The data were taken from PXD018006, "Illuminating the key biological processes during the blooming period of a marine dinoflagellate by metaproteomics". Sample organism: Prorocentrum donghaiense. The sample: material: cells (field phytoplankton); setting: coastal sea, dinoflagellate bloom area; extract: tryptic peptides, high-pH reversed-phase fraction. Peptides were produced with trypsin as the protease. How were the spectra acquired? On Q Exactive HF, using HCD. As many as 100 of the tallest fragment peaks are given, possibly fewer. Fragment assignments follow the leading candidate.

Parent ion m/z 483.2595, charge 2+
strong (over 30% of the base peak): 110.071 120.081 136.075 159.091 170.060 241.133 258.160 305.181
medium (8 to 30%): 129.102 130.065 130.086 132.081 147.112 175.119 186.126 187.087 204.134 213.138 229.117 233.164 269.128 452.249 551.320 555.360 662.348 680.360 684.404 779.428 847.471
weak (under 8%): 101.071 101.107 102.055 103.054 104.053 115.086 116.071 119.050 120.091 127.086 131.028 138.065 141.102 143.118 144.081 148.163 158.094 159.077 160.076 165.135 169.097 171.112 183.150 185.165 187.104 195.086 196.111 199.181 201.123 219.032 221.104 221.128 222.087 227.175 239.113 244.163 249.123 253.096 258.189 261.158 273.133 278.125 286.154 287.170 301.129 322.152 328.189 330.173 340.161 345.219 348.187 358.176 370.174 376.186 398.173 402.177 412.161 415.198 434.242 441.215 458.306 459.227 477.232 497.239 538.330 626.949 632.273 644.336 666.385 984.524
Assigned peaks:
120.08  F immonium
159.09  W immonium
258.16  a2
305.18  y3
129.10  y1-H2O
680.36  y6
204.13  y2
452.25  y4
147.11  y1
779.43  y7
662.35  y6-H2O
130.09  y1-NH3
229.12  int VE
551.32  y5
286.15  b2
328.19  int VEV
221.13  int FT-CO
201.12  int VE-CO
358.18  int EVF-H2O
434.24  y4-H2O
159.08  int TG
376.19  int EVF
249.12  int FT
102.06  E immonium
477.23  int EVFT
415.20  b3
101.11  K immonium
287.17  y3-H2O
Ranked matches:
1. WVEVFTGK, 0.99
PTMs: none; Formula: C47H68N10O12; Calculated monoisotopic mass: 964.5018 Da; Intensity explained: 48%; Bond coverage: 7 of 7; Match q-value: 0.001; Protein match: RRM domain-containing protein (PCOR1329_LOCUS61983, A0ABN9VWW0); Position in protein: 327-334; Neutral mass: 964.504 Da